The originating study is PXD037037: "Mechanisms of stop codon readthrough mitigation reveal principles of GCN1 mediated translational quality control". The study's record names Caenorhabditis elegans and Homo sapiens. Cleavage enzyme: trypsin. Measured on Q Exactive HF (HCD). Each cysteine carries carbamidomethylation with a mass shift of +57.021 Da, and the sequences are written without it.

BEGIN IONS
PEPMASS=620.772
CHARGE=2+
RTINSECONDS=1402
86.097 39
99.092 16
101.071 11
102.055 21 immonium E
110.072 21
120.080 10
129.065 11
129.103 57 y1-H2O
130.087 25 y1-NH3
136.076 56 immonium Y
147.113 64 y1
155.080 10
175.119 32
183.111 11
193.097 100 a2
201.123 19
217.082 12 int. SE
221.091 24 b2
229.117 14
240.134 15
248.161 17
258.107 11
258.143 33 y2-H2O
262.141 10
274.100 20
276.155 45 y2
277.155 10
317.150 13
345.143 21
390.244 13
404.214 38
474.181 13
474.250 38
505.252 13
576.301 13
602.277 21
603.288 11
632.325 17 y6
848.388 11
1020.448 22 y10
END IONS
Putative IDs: {"GYGDSEGTPTEK": 0.99}
Share of listed intensity explained: 50%
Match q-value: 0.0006
Source protein: Serine aminopeptidase S33 domain-containing protein (abhd-12, Q965S2)
Species: Caenorhabditis elegans
Observed mass: 1239.529 Da